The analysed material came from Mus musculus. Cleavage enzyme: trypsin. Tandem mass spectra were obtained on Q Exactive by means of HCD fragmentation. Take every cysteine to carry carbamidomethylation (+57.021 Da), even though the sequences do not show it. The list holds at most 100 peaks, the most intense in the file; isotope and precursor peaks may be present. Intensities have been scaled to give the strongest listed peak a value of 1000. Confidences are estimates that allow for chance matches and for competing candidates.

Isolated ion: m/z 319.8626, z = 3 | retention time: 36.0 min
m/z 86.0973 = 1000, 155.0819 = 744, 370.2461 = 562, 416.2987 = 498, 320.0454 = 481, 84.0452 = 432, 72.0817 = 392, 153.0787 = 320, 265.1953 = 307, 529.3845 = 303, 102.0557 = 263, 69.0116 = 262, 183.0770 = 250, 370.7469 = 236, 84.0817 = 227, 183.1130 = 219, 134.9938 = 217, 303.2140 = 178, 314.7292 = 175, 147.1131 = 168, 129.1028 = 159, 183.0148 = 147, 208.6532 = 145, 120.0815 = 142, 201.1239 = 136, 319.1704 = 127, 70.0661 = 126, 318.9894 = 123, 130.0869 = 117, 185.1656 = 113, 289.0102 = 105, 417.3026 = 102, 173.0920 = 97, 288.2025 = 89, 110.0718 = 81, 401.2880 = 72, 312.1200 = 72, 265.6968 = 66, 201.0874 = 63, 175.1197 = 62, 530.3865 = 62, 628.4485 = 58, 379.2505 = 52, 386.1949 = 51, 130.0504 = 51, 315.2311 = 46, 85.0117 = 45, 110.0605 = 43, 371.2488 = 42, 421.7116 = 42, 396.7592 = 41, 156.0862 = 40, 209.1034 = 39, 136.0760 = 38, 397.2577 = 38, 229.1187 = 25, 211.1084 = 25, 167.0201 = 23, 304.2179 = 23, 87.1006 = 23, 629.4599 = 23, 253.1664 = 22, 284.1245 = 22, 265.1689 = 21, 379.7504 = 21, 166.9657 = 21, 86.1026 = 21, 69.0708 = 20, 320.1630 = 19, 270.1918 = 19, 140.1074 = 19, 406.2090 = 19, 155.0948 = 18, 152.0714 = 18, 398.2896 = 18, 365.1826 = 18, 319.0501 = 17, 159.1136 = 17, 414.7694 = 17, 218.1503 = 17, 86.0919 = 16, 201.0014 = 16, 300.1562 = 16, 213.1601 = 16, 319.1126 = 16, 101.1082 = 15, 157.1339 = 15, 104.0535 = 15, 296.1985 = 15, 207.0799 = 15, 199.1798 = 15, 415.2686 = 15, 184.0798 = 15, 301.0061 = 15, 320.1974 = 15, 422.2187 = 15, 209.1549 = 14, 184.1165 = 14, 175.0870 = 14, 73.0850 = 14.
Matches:
1. EAEVIIRK (confident, 99%)
Mods: none
Theoretical neutral mass: 956.5655 Da
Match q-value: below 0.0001
Neutral mass: 956.566 Da
Fragment ions: 72.0817 (Imm-V); 73.0850 (Imm-V isotope); 84.0452 (Imm-E-H2O); 84.0817 (Imm-K-NH3); 86.0973 (Imm-L/I); 87.1006 (Imm-L/I isotope); 101.1082 (Imm-K); 102.0557 (a1); 129.1028 (y1-H2O); 130.0869 (y1-NH3); 147.1131 (y1); 173.0920 (a2); 183.0770 (b2-H2O); 184.0798 (b2-H2O isotope); 185.1656 (internal VI-CO); 201.0874 (b2); 201.1239 (internal EV-CO); 208.6532 (y3++); 209.1549 (y3++ isotope); 211.1084 (internal EV-H2O); 213.1601 (internal VI); 229.1187 (internal EV); 265.1953 (y4++); 265.6968 (y4++ isotope); 270.1918 (internal IR); 300.1562 (internal AEV); 303.2140 (y2); 304.2179 (y2 isotope); 312.1200 (b3-H2O); 314.7292 (y5++); 315.2311 (y5++ isotope); 370.2461 (y6-H2O++); 370.7469 (y6-H2O++ isotope); 371.2488 (y6-H2O++ 2nd isotope); 379.2505 (y6++); 379.7504 (y6++ isotope); 398.2896 (y3-H2O); 414.7694 (y7++); 415.2686 (y7++ isotope); 416.2987 (y3); 417.3026 (y3 isotope); 529.3845 (y4); 530.3865 (y4 isotope); 628.4485 (y5)